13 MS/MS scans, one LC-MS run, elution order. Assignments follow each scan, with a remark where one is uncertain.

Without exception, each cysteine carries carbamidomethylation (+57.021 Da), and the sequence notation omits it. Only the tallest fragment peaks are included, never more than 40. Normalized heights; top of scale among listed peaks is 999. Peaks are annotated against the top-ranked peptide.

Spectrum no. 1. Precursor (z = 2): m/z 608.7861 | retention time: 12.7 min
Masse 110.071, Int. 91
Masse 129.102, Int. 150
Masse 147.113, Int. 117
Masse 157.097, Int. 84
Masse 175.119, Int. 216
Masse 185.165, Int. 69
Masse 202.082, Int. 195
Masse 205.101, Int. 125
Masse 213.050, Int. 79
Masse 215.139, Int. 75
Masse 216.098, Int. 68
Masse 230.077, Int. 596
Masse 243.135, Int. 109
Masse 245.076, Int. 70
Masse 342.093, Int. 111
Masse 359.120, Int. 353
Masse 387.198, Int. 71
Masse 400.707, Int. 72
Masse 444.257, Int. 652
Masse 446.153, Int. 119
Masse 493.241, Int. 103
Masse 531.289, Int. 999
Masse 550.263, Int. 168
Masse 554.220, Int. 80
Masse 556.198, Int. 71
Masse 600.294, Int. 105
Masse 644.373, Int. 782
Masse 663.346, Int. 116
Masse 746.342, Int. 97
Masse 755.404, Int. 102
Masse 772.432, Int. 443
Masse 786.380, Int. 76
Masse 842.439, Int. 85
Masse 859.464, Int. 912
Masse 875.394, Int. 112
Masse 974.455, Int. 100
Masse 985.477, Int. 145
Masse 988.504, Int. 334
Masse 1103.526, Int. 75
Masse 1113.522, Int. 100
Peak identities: 110.071: Imm-H, 175.119: y1, 387.198: y3, 400.707: y6 2+, 550.263: y4, 554.220: b5, 663.346: y5
Top hit: SAEEHIYPDR - 85%
Chemical formula: C52H77N15O19
Intensity explained: 10%
Measured neutral mass: 1215.558 Da
Order not fixed by the main ion series: S1-E4, P8-D9

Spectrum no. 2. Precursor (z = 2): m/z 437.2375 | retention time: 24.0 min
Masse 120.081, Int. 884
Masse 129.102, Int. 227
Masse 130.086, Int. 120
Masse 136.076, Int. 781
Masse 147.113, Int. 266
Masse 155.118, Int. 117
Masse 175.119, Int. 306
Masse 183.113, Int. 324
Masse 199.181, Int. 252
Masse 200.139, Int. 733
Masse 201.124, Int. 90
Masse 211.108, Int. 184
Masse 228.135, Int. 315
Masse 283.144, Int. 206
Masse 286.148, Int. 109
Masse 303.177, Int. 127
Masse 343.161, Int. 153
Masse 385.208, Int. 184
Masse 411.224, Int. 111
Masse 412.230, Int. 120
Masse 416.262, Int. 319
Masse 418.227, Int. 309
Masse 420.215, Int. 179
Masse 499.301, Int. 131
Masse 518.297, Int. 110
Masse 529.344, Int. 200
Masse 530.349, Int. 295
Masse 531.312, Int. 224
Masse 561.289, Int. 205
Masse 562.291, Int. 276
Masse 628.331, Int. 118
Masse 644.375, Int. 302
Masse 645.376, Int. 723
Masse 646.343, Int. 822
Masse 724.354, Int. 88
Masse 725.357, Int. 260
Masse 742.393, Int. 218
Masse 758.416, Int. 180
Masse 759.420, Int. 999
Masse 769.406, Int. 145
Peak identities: 129.102: y1-H2O, 130.086: y1-NH3, 147.113: y1, 200.139: a2, 211.108: b2-NH3, 228.135: b2, 343.161: b3, 385.208: internal IN(deam)GV, 418.227: y4, 531.312: y5, 628.331: y6-H2O, 646.343: y6, 742.393: y7-NH3, 759.420: y7
Top hit: NLDIN(deam)GVK - 95%
Chemical formula: C37H64N10O14
Intensity explained: 42%
Protein match: SAFB-like transcription modulator (Sltm, Q8CH25)
Measured neutral mass: 872.460 Da
Order not fixed by the main ion series: N5-V7

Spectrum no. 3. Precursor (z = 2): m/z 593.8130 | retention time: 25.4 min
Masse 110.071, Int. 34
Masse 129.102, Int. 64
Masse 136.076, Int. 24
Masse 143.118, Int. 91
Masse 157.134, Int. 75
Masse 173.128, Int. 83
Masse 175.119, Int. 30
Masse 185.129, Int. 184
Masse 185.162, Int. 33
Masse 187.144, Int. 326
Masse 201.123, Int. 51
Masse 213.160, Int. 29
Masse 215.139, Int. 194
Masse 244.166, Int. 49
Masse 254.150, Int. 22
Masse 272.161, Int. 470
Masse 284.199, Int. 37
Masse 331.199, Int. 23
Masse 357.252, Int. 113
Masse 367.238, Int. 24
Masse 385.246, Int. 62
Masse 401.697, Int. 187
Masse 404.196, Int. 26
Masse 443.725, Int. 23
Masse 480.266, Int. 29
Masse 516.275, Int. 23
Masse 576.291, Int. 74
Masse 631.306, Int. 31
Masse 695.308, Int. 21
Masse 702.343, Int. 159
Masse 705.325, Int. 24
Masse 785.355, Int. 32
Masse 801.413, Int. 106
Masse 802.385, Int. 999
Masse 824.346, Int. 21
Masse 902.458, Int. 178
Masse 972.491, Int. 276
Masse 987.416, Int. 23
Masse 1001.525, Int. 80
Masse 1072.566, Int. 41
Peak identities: 110.071: Imm-H, 136.076: Imm-Y, 175.119: y1, 187.144: a2, 215.139: b2, 244.166: a3, 254.150: b3-H2O, 272.161: b3, 284.199: internal LGI, 357.252: a4, 367.238: b4-H2O, 385.246: b4, 401.697: y6 2+, 576.291: y4, 705.325: y5, 785.355: y6-NH3, 802.385: y6, 972.491: y8
Top hit: TLGIPEHTYR - 99%
Chemical formula: C53H83N15O16
Intensity explained: 68%
Protein match: Thy-1 membrane glycoprotein (Thy1, P01831)
Measured neutral mass: 1185.611 Da
Order not fixed by the main ion series: T1-L2, H7-Y9

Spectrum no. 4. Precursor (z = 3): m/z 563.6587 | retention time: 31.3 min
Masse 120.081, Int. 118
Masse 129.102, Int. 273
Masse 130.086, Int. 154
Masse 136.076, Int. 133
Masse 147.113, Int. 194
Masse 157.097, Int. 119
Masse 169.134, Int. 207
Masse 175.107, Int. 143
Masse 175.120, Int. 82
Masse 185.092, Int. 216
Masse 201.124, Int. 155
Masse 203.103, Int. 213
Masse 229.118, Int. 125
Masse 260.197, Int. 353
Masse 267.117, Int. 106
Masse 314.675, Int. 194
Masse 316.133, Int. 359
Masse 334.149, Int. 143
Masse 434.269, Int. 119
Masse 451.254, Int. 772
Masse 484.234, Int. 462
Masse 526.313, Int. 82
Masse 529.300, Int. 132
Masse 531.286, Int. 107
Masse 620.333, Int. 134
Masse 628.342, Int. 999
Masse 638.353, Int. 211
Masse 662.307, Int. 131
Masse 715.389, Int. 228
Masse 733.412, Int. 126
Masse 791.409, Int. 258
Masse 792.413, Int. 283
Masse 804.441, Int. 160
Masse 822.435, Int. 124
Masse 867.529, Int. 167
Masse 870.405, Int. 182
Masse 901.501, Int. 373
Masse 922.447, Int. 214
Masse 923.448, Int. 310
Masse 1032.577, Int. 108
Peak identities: 129.102: y1-H2O, 130.086: y1-NH3, 147.113: y1, 260.197: y2, 434.269: b8 2+, 526.313: b10 2+, 638.353: y5, 715.389: b13 2+, 822.435: y7, 867.529: b8
Top hit: KEALKISPSPELNLK plus a sodium ion in place of a proton (+21.982 Da), site not determined - 40%
Measured neutral mass: 1687.954 Da

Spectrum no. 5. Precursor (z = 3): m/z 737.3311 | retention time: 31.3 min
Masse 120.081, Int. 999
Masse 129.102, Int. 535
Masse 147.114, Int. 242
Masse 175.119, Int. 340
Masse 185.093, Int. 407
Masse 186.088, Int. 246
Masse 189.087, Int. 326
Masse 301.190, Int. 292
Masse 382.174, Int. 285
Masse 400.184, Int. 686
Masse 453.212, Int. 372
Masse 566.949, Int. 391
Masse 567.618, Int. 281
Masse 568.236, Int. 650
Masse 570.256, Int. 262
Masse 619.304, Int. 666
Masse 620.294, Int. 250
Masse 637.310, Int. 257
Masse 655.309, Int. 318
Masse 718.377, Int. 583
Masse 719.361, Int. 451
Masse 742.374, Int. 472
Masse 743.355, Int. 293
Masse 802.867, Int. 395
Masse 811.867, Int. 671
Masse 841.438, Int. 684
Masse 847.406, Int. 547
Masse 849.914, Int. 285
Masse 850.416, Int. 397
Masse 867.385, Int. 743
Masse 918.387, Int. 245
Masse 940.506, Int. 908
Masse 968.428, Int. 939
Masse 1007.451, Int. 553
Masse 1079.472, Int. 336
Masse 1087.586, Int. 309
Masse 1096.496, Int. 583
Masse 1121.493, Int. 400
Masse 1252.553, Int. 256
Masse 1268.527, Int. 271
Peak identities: 175.119: y1, 189.087: b2, 400.184: internal PSSQ, 453.212: y3, 568.236: y4, 570.256: b6-H2O, 802.867: y15-H2O 2+, 811.867: y15 2+, 867.385: y7, 968.428: y8, 1079.472: y9-NH3, 1096.496: y9
Top hit: STPSSQPSAN(deam)GVQTEGLDYDR - 80%
Measured neutral mass: 2208.971 Da

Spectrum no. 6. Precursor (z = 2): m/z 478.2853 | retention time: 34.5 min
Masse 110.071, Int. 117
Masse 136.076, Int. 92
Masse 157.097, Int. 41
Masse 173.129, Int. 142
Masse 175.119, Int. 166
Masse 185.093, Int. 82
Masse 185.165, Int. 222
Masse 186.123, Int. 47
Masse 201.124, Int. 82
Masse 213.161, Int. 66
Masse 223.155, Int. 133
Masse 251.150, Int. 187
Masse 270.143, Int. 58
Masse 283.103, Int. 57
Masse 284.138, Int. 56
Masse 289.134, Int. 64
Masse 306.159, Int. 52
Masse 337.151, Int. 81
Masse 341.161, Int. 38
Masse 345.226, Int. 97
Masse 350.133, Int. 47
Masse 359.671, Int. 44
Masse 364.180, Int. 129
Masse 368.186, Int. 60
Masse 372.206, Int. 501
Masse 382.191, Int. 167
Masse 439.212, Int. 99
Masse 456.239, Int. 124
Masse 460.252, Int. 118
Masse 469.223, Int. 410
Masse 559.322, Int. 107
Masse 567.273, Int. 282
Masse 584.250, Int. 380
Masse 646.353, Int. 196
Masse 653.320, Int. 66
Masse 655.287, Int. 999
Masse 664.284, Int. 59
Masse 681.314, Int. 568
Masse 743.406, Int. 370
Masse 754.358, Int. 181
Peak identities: 175.119: y1, 185.165: a2, 213.161: b2, 345.226: y3, 372.206: y7 2+, 460.252: y4, 559.322: y5, 646.353: y6, 743.406: y7
Top hit: LVPSVN(deam)GIR - 99%
Chemical formula: C42H74N12O13
Intensity explained: 27%
Protein match: C-1-tetrahydrofolate synthase, cytoplasmic (Mthfd1, Q922D8)
Measured neutral mass: 954.556 Da
Order not fixed by the main ion series: L1-V2, G7-I8

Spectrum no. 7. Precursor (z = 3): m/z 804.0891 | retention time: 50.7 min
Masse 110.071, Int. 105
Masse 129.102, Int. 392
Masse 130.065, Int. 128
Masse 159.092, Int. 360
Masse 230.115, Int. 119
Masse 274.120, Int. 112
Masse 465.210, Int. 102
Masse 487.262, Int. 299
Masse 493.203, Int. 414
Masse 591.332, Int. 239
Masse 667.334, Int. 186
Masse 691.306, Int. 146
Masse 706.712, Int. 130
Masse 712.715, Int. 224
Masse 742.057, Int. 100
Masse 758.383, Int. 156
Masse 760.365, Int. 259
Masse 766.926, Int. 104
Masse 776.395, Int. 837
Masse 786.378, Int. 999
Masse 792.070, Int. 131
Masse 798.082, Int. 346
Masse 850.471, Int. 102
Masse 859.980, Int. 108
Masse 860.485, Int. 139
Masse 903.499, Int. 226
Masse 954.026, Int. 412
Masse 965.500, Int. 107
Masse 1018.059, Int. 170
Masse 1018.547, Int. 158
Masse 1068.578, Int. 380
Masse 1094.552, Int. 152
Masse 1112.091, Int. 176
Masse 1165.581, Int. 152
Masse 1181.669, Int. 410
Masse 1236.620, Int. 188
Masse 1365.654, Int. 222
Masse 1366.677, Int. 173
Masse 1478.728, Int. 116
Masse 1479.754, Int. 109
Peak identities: 110.071: Imm-H, 159.092: Imm-W, 274.120: b2, 487.262: y4, 591.332: y10 2+, 691.306: b6, 712.715: y19 3+, 766.926: y13 2+, 798.082: prec-NH3 3+, 859.980: y15 2+, 860.485: y15 2+ isotope, 903.499: y16 2+, 954.026: y17 2+, 1018.059: y18 2+, 1068.578: y19 2+, 1112.091: y20 2+, 1181.669: y10
Top hit: WSTQTSSVTHLPIENLKPNTR as its M+1 isotope - 90%
Chemical formula: C105H169N31O34
Intensity explained: 42%
Protein match: Fibronectin type III domain-containing protein 1 (Fndc1, A0A6I8MWX0)
Measured neutral mass: 2409.245 Da (M+1 peak)
Order not fixed by the main ion series: S7-V8, T9-L11, P12-K17, P18-R21

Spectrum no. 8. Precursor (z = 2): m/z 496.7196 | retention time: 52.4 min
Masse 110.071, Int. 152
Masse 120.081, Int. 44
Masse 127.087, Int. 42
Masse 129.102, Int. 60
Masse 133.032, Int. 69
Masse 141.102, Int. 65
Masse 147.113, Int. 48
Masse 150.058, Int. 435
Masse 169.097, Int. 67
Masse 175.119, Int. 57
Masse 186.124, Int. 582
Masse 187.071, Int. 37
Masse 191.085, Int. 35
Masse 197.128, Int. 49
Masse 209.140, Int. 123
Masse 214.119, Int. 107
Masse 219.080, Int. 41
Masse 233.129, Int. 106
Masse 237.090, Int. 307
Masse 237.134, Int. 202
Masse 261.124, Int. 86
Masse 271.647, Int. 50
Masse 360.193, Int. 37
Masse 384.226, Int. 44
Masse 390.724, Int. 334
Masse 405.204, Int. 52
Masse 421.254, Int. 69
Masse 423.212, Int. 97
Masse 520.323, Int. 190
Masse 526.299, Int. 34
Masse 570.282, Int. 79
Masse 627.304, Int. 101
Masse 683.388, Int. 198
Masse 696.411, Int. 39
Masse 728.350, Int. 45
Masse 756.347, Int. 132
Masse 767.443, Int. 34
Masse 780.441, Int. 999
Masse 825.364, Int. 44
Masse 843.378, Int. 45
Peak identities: 110.071: Imm-H, 120.081: Imm-F, 150.058: y1, 209.140: a2, 219.080: y2-H2O, 237.090: y2, 237.134: b2, 405.204: b3-H2O, 423.212: b3, 570.282: b4, 627.304: b5, 728.350: a6, 756.347: b6, 825.364: b7-H2O, 843.378: b7
Top hit: HVWFGESM - 99%
Chemical formula: C46H61N11O12S
Intensity explained: 36%
Measured neutral mass: 991.425 Da
Order not fixed by the main ion series: H1-V2

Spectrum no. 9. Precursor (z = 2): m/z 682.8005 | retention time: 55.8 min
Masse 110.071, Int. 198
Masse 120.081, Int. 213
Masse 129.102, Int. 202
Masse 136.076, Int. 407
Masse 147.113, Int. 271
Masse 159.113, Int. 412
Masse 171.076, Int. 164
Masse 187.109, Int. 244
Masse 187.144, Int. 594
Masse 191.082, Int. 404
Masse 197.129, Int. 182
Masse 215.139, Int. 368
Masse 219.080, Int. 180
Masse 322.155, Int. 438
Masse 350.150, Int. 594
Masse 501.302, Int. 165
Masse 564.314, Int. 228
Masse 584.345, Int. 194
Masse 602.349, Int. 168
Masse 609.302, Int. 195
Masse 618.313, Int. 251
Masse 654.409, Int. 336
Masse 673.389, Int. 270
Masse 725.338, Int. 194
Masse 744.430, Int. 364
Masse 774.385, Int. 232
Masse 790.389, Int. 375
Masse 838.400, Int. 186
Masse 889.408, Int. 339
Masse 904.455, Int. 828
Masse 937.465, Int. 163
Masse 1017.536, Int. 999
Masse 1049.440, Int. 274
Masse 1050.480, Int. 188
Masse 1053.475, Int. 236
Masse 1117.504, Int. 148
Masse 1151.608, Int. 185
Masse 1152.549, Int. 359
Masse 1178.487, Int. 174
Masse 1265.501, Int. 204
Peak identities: 120.081: Imm-F, 129.102: y1-H2O, 147.113: y1, 159.113: a2, 187.109: b2, 774.385: y6, 889.408: y7, 1049.440: y8, 1178.487: y9, 1265.501: y10
Top hit: VSECN(deam)GEFFFK - 90%
Chemical formula: C62H85N13O20S
Intensity explained: 21%
Protein match: Integrator complex subunit 2 (Ints2, Q80UK8)
Measured neutral mass: 1363.586 Da
Order not fixed by the main ion series: G6-F10

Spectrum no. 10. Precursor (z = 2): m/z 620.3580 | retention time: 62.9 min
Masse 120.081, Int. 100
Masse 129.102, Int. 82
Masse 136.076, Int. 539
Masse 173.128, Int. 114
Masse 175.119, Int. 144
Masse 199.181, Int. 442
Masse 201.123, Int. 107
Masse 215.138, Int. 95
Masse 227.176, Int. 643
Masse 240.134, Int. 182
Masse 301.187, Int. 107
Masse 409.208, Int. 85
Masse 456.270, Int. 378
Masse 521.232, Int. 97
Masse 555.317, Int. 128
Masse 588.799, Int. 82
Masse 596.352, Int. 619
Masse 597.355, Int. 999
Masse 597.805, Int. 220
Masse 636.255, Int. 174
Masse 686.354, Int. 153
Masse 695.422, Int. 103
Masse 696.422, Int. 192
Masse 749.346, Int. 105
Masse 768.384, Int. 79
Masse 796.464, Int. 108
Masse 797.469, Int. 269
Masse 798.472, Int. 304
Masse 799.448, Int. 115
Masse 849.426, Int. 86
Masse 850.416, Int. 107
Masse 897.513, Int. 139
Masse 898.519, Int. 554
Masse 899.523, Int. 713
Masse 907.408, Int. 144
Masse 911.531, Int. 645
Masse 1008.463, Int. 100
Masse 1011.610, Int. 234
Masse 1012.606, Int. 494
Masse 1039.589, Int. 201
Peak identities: 173.128: a2, 175.119: y1, 201.123: b2, 240.134: b3-H2O, 456.270: y9 2+, 796.464: y8-H2O, 911.531: y9, 1039.589: y11
Top hit: VTGAPGGLGELLR - 70%
Measured neutral mass: 1238.701 Da

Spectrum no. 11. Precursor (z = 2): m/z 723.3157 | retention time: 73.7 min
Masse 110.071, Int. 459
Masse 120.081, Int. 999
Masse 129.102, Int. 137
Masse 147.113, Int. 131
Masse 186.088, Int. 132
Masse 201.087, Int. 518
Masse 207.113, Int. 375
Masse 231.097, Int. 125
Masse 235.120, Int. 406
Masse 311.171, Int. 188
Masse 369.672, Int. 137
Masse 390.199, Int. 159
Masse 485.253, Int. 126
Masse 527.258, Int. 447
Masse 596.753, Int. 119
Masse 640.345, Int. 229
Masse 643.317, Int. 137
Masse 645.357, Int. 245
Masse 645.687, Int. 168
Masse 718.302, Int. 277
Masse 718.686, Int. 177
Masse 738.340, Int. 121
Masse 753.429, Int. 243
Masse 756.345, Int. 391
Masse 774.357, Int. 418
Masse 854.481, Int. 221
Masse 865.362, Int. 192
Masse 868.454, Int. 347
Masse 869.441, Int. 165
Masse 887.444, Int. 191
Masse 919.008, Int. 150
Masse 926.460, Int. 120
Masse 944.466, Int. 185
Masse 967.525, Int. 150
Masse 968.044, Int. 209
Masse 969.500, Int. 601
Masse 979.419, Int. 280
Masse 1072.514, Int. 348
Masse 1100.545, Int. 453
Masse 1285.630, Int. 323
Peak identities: 120.081: Imm-F, 201.087: y2-H2O, 311.171: b3, 718.302: b6, 865.362: b7, 979.419: b8
Top hit: NPVYEDFNFTEA - 70%
Measured neutral mass: 1444.617 Da

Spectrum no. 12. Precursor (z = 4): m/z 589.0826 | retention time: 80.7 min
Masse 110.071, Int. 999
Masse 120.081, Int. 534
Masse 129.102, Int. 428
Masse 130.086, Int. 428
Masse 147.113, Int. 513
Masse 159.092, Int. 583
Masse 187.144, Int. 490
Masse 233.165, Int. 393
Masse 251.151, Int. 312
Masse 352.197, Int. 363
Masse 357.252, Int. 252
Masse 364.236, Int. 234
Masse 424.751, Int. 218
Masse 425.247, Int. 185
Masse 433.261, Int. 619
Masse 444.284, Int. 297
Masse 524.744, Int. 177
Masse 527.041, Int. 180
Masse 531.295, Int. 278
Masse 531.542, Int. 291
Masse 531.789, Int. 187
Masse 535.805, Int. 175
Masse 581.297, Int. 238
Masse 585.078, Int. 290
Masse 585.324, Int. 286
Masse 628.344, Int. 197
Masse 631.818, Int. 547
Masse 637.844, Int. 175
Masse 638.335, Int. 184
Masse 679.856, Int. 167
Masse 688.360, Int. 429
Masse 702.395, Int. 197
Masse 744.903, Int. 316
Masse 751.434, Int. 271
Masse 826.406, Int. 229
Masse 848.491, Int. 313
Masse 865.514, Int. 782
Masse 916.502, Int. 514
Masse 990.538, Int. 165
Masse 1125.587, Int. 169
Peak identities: 110.071: Imm-H, 129.102: y1-H2O, 130.086: y1-NH3, 147.113: y1, 159.092: Imm-W, 187.144: a2, 251.151: internal LH, 352.197: b3, 357.252: y3, 364.236: internal LHL, 424.751: y8-NH3 2+, 433.261: y8 2+, 444.284: y4, 631.818: b11 2+, 688.360: b12 2+, 744.903: b13 2+, 826.406: b8, 848.491: y8-NH3, 865.514: y8
Top hit: TLHTTASNWLHLIPQT(-h2o)LSPLK - 85%
Chemical formula: C109H173N29O29
Intensity explained: 61%
Protein match: Cytoplasmic dynein 1 heavy chain 1 (Dync1h1, Q9JHU4)
Measured neutral mass: 2352.301 Da
Order not fixed by the main ion series: T1-H3, T4-N8, W9-H11, P14-L17, P19-L20

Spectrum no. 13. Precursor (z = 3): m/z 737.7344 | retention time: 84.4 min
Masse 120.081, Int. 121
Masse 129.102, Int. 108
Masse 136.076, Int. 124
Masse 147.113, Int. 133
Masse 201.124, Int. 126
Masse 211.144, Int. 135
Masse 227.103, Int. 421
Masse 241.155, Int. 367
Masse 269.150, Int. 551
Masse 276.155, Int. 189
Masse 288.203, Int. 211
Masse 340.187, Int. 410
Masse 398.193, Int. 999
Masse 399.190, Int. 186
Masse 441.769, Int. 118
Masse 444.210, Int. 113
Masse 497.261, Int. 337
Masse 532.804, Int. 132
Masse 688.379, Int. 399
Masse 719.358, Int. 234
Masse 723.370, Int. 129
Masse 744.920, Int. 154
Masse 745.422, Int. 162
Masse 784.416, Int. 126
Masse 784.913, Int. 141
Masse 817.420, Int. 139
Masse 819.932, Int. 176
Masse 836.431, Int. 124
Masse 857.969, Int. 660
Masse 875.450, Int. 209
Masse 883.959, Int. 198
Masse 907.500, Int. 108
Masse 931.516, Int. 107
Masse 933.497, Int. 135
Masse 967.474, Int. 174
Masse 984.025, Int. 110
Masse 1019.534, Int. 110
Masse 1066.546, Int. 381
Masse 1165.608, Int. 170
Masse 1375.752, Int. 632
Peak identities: 129.102: y1-H2O, 136.076: Imm-Y, 147.113: y1, 211.144: internal LP, 227.103: internal PE, 241.155: a2, 269.150: b2, 340.187: internal PEL, 398.193: b3, 497.261: b4, 688.379: y12 2+, 744.920: y13 2+, 745.422: y13 2+ isotope, 857.969: y15 2+, 907.500: y16 2+, 933.497: b8, 967.474: y8, 1066.546: y9, 1165.608: y10, 1375.752: y12
Top hit: (+26)-IEEVPELPLVVEDKVEGYK - 85%
Intensity explained: 69%
Protein match: Large ribosomal subunit protein uL4 (Rpl4, Q9D8E6)
Measured neutral mass: 2210.181 Da
Order not fixed by the main ion series: I1-E2, P5-E6, E12-Y18

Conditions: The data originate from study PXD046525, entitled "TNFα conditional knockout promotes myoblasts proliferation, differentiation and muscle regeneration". Species: Mus musculus. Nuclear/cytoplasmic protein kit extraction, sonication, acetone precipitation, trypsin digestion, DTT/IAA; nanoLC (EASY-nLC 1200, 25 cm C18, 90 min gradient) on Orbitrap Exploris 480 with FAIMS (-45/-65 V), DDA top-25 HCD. Sample details: material: primary myoblasts; genotype: floxed control (Tnf flox); time: 2 days differentiation; extract: nuclear protein fraction. Digestion was done with trypsin. Fragmentation was carried out by HCD, with Orbitrap Exploris 480 as the instrument.